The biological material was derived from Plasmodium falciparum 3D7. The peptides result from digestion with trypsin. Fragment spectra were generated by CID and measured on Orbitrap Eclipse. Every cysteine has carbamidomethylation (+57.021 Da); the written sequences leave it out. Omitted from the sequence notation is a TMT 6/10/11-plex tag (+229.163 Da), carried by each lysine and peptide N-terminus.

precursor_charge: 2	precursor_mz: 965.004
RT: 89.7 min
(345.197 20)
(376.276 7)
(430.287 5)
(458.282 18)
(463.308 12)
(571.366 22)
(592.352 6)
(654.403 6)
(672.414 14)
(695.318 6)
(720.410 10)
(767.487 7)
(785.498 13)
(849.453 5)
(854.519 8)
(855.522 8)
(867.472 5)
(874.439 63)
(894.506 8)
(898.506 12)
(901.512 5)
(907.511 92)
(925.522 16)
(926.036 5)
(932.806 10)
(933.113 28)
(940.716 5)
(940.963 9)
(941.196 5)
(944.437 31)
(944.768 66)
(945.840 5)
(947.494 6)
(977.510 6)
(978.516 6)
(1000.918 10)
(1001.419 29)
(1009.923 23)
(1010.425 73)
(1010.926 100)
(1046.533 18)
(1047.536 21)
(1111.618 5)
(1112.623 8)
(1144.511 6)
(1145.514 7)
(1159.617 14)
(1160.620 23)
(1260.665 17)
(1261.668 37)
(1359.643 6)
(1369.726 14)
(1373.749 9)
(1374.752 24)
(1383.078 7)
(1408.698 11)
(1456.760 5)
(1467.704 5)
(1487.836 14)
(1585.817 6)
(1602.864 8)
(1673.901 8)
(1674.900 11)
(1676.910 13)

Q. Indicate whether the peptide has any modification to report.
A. Yes. To be listed: phosphorylation on S6.

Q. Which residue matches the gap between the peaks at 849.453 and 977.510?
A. The gap comes to 128.057. The residue that fits is glutamine (Q), residue mass 128.059.

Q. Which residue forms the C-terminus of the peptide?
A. Lysine (K).

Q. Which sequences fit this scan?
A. DILTLS[Phospho]QEQESK, 0.99

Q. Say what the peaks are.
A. 345.197 -> b1; 376.276 -> y1; 430.287 -> a2; 458.282 -> b2; 463.308 -> y2; 571.366 -> b3; 592.352 -> y3; 654.403 -> b4-H2O; 672.414 -> b4; 720.410 -> y4; 767.487 -> b5-H2O; 785.498 -> b5; 849.453 -> y5; 854.519 -> b6-H3PO4; 977.510 -> y6; 978.516 -> y6 iso1; 1046.533 -> y7-H3PO4; 1047.536 -> y7-H3PO4 iso1; 1111.618 -> b8-H3PO4; 1144.511 -> y7; 1145.514 -> y7 iso1; 1159.617 -> y8-H3PO4; 1260.665 -> y9-H3PO4; 1373.749 -> y10-H3PO4